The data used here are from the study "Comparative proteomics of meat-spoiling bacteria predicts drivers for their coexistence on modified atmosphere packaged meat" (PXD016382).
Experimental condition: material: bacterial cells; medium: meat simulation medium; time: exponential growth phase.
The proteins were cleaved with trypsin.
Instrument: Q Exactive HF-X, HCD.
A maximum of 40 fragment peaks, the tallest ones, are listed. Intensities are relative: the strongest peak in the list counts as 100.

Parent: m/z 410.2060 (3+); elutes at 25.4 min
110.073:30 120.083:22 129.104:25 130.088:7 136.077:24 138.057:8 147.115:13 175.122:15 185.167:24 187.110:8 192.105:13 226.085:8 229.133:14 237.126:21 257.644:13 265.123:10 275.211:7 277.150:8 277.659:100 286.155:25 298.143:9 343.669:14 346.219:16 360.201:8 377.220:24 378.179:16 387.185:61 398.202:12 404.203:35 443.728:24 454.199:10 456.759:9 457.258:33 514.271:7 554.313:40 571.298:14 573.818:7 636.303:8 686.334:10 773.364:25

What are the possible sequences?
QDVISDGHTTR (confidence 0.99)

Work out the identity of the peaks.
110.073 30 imm(H)
120.083 22 ?
129.104 25 ?
130.088 7 ?
136.077 24 ?
138.057 8 ?
147.115 13 ?
175.122 15 y1
185.167 24 ?
187.110 8 ?
192.105 13 ?
226.085 8 b2-H2O
229.133 14 ?
237.126 21 ?
257.644 13 y4^2
265.123 10 ?
275.211 7 ?
277.150 8 y5-H2O^2
277.659 100 ?
286.155 25 y5^2
298.143 9 ?
343.669 14 y6^2
346.219 16 ?
360.201 8 ?
377.220 24 y3
378.179 16 y7-H2O^2
387.185 61 y7^2
398.202 12 ?
404.203 35 parent-H2O^3
443.728 24 y8^2
454.199 10 ?
456.759 9 ?
457.258 33 ?
514.271 7 ?
554.313 40 ?
571.298 14 y5
573.818 7 ?
636.303 8 ?
686.334 10 y6
773.364 25 y7